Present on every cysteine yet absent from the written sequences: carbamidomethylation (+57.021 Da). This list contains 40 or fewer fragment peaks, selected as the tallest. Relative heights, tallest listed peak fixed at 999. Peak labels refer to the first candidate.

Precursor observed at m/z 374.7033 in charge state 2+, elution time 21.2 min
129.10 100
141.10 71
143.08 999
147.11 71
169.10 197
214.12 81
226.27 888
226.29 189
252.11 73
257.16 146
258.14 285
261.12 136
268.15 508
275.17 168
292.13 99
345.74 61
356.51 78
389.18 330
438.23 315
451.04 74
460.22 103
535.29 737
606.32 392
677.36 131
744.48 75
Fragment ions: 147.11 is y1 | 275.17 is y2 | 438.23 is y3 | 535.29 is y4 | 268.15 is y4^2 | 606.32 is y5 | 677.36 is y6 | 143.08 is b2 | 214.12 is b3 | 129.10 is y1-18 | 257.16 is y2-18 | 258.14 is y2-17 | 141.10 is int. AP-28 | 169.10 is int. AP | 261.12 is int. PY | 292.13 is int. YQ | 389.18 is int. PYQ | 460.22 is int. APYQ
Shortlist:
1. AAAPYQK (99%)
PTMs: none
Formula: C34H53N9O10
Mass error: +0.7 ppm
Matched intensity: 77%
Bond coverage: 6 of 6
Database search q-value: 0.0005
Protein match: Mg-protoporphyrin IX chelatase (CHLRE_05g242000v5, A8I531)
Residues: 522-528
Organism: Chlamydomonas reinhardtii
Order not shown by the fragments: none

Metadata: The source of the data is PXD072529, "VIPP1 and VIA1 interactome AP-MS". The study's record names Synechocystis sp. PCC 6803 and Chlamydomonas reinhardtii. The sample: extract: co-immunoprecipitation eluate, in-gel trypsin digest. Proteins were digested with trypsin. The fragmentation method was HCD.